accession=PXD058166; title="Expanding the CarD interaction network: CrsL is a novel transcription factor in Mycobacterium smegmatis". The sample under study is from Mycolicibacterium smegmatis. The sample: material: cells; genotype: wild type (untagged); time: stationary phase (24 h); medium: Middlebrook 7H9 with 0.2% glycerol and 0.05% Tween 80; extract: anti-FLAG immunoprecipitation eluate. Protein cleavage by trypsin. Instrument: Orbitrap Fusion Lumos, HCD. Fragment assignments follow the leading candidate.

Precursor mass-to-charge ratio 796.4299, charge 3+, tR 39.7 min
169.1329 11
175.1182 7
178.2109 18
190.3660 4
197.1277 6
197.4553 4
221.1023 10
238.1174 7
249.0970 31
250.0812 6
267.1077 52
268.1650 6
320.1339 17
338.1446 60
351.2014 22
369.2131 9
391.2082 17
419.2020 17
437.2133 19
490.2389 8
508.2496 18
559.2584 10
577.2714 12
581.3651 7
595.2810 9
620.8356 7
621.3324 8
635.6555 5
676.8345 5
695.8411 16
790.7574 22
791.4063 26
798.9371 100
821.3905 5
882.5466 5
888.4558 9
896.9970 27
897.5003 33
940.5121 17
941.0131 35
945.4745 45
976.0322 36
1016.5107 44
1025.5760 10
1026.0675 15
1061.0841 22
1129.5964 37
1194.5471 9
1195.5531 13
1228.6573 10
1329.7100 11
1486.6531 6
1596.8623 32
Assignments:
169.13 int. PV-CO
175.12 y1+
197.13 int. PV
249.10 b2-H2O+
267.11 b2+
268.17 int. PGL
320.13 b3-H2O+
338.14 b3+
351.20 int. PVPG
369.21 int. PGLT
419.20 b4-H2O+
437.21 b4+
490.24 b5-H2O+
508.25 b5+
577.27 b6-H2O+
581.37 int. PGLTVI
595.28 b6+
620.84 b13-H2O++
621.33 b13-H2O++ 13C
790.76 p-NH3+++
791.41 b8+
798.94 y15++
888.46 b9+
897.00 y17++
897.50 y17++ 13C
940.51 y18++
941.01 y18++ 13C
945.47 b10+
976.03 y19++
1016.51 y9+
1061.08 y21++
1129.60 y10+
1228.66 y11+
1329.71 y12+
1596.86 y15+
Suggested sequence: EHAVASPVPGLTVIAGGKYTTYR
Estimated confidence: 99%
PTMs: none; Mass error: +1.4 ppm; Share of listed intensity explained: 83%; Order not shown by the fragments: E1-H2, P7-V8, A15-Y22